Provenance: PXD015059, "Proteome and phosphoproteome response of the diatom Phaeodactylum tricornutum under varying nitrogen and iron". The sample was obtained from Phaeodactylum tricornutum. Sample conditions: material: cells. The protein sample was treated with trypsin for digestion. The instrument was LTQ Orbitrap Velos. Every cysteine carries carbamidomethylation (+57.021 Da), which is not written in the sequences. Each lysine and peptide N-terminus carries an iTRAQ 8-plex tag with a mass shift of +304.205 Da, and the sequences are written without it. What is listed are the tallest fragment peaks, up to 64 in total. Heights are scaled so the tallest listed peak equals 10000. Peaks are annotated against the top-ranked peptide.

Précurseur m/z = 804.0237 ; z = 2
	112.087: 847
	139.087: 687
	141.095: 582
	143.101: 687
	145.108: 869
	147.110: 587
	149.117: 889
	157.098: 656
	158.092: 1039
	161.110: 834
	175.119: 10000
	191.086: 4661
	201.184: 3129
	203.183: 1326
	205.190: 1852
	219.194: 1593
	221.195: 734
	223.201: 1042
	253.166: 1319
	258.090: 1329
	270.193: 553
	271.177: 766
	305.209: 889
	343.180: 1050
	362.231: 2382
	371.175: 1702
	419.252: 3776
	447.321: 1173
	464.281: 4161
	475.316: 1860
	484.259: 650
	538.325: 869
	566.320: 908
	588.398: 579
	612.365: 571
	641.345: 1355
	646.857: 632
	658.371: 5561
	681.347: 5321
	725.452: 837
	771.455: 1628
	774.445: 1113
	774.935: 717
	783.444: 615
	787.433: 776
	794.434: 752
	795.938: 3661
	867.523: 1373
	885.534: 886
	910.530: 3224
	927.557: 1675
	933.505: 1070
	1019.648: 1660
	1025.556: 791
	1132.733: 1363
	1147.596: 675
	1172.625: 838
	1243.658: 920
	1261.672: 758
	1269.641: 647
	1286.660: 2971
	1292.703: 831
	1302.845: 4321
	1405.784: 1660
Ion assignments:
y1	175.119
y6	1019.648
y7	1132.733
b1	362.231
b2	475.316
b3	588.398
y1-NH3	158.092
a2	447.321
imm(R-NH3)	112.087
whole tag	305.209
Possible sequences: {"GLIGEIIKR": "95%"}
Modifications: only the fixed ones | Chemical formula: C59[13C]14H131N19[15N]2O18 | Precursor mass error: -3.9 ppm | Intensity explained: 21% | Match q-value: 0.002 | Protein match: Nucleoside diphosphate kinase (NDK2, B7G2S9) | Protein's organism: Phaeodactylum tricornutum | Residues the ladder does not order: G4-K8